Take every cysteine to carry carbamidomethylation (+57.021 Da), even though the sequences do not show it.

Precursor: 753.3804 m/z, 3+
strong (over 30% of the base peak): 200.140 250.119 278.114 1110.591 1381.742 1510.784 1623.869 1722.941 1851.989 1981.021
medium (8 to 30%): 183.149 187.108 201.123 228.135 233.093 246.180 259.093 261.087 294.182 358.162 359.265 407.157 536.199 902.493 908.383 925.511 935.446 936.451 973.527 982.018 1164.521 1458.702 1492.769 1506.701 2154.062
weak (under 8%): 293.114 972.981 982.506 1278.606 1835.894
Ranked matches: {"NYEEVIETAVHAGKNEDLVK": "99%"}
Mods: none | Precursor error: -1.4 ppm | Matched intensity: 69% | Organism: Verticillium dahliae | Measured neutral mass: 2257.119 Da
Peak assignments: a2 at 250.119, y18 at 1981.021, y15 at 1623.869, y17 at 1851.989, y10 at 1110.591, y14 at 1510.784, y16 at 1722.941, b2 at 278.114, y13 at 1381.742, y9 at 973.527, b3 at 407.157, y8 at 902.493, b2-NH3 at 261.087, internal-EEV at 358.162, internal-EE at 259.093, b4 at 536.199, y14-H2O at 1492.769, y2 at 246.180, y3 at 359.265, y18-H2O++ at 982.018, y18-NH3++ at 982.506, internal-YE at 293.114

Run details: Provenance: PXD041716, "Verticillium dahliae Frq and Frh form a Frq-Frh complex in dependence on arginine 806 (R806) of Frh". Sample source (organism): Verticillium dahliae JR2. Sample conditions: strain: JR2; material: mycelium; medium: simulated xylem medium; time: 2 days; extract: GFP pull-down eluate. Cleaved with trypsin. Acquisition was done on Q Exactive HF. Fragments with a clear isotope pattern were recalculated as singly charged ions.